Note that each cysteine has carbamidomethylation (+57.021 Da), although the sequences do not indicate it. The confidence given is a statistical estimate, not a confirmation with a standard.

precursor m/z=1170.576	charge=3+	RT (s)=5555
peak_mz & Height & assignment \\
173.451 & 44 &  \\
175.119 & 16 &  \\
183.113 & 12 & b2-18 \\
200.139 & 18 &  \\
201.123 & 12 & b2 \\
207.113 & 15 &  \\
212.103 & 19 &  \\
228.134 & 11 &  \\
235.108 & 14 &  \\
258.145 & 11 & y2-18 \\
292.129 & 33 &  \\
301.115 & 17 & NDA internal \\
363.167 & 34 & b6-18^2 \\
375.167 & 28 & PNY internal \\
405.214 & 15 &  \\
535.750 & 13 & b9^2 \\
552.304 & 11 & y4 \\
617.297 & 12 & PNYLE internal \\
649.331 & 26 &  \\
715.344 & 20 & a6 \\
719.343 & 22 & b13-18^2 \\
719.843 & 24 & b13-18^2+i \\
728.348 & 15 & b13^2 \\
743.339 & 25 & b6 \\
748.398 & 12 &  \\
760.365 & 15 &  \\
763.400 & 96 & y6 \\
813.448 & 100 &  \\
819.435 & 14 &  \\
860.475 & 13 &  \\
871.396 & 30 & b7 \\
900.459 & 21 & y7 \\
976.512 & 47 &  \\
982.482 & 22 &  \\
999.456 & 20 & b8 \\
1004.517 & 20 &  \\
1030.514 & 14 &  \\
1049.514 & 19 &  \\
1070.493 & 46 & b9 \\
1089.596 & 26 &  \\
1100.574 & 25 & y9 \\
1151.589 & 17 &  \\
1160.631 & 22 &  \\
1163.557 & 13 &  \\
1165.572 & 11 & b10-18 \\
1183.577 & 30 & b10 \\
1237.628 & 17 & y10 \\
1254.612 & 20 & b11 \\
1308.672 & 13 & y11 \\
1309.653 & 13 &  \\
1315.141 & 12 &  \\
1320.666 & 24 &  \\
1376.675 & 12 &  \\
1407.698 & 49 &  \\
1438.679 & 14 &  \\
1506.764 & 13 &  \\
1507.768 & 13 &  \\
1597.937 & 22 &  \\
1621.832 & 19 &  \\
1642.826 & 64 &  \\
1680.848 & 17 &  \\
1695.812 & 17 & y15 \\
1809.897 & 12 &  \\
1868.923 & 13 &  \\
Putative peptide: LSFEEHQQALANSFVISNDAAHSIHPNYLEK
Match confidence: 99%
Theoretical neutral mass: 3508.7011 Da | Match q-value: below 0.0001 | Protein match: M18 family aminopeptidase (HMPREF0397_1392, D5RDV7) | Protein positions: 293-323 | Protein's organism: Fusobacterium nucleatum | Observed mass: 3508.706 Da

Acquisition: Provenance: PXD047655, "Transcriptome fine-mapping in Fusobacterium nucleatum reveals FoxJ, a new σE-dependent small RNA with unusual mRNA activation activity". The material is from Fusobacterium nucleatum subsp. nucleatum ATCC 23726. Conditions of this sample: strain: ATCC 23726; material: cells; genome: NZ_CP028109.1. The digest was prepared with trypsin. MS/MS on Orbitrap Fusion, fragmentation by HCD.